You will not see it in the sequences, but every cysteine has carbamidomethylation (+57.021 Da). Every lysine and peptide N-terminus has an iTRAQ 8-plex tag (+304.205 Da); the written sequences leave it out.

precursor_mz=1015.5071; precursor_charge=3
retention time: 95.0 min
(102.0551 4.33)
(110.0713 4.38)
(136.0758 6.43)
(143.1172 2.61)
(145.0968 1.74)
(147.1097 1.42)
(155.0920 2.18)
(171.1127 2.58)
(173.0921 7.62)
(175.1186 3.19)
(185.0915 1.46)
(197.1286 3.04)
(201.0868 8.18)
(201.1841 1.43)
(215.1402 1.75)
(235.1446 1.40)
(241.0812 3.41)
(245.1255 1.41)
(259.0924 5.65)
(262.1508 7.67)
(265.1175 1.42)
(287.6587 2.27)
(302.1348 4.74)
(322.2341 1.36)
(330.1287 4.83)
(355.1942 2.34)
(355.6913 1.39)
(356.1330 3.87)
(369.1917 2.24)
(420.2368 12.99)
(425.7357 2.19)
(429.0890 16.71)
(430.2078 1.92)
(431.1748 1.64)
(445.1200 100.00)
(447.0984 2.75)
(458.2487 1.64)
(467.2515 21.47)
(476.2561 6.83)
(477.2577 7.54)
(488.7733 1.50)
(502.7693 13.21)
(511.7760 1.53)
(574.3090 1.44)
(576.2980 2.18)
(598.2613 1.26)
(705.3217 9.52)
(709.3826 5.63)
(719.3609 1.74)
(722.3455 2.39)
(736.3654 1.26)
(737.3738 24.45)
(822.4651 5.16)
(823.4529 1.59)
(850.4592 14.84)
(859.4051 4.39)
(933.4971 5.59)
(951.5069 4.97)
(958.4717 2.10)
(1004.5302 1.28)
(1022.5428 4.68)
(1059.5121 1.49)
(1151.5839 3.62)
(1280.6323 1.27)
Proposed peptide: DGPYITAEEAVAVYTTTVHW(+31.99)LESR
Certainty: 85%
Competing matches: nothing close
Calculated mass: 3043.5081 Da; Mass error: -2.8 ppm; Matched intensity: 40%; Cleavages seen: 15 of 23; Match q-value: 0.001; Precursor neutral mass: 3043.499 Da; Order taken from the database: A10-T16, W20-E22
Matched peaks:
(102.0551 4.33) [imm(E)]
(110.0713 4.38) [imm(H)]
(136.0758 6.43) [imm(Y)]
(143.1172 2.61) [?]
(145.0968 1.74) [?]
(147.1097 1.42) [?]
(155.0920 2.18) [?]
(171.1127 2.58) [?]
(173.0921 7.62) [?]
(175.1186 3.19) [y1]
(185.0915 1.46) [?]
(197.1286 3.04) [?]
(201.0868 8.18) [?]
(201.1841 1.43) [?]
(215.1402 1.75) [?]
(235.1446 1.40) [?]
(241.0812 3.41) [?]
(245.1255 1.41) [y2-NH3]
(259.0924 5.65) [?]
(262.1508 7.67) [y2]
(265.1175 1.42) [?]
(287.6587 2.27) [?]
(302.1348 4.74) [TAE internal]
(322.2341 1.36) [?]
(330.1287 4.83) [AEE internal]
(355.1942 2.34) [?]
(355.6913 1.39) [?]
(356.1330 3.87) [?]
(369.1917 2.24) [?]
(420.2368 12.99) [b1]
(425.7357 2.19) [?]
(429.0890 16.71) [?]
(430.2078 1.92) [y6(2+)]
(431.1748 1.64) [TAEE internal]
(445.1200 100.00) [?]
(447.0984 2.75) [?]
(458.2487 1.64) [?]
(467.2515 21.47) [?]
(476.2561 6.83) [?]
(477.2577 7.54) [b2]
(488.7733 1.50) [?]
(502.7693 13.21) [?]
(511.7760 1.53) [?]
(574.3090 1.44) [b3]
(576.2980 2.18) [?]
(598.2613 1.26) [HW(+31.99)LE internal]
(705.3217 9.52) [y5-NH3]
(709.3826 5.63) [a4]
(719.3609 1.74) [b4-H2O]
(722.3455 2.39) [y5]
(736.3654 1.26) [?]
(737.3738 24.45) [b4]
(822.4651 5.16) [a5]
(823.4529 1.59) [?]
(850.4592 14.84) [b5]
(859.4051 4.39) [y6]
(933.4971 5.59) [b6-H2O]
(951.5069 4.97) [b6]
(958.4717 2.10) [y7]
(1004.5302 1.28) [b7-H2O]
(1022.5428 4.68) [b7]
(1059.5121 1.49) [y8]
(1151.5839 3.62) [b8]
(1280.6323 1.27) [b9]

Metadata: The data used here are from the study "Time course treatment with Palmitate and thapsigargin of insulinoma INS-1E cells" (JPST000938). This one is from Rattus rattus. The sample: material: INS-1E insulinoma cells; strain: INS-1E. The digest was prepared with trypsin. Acquisition details: instrument LTQ Orbitrap Velos, fragmentation HCD.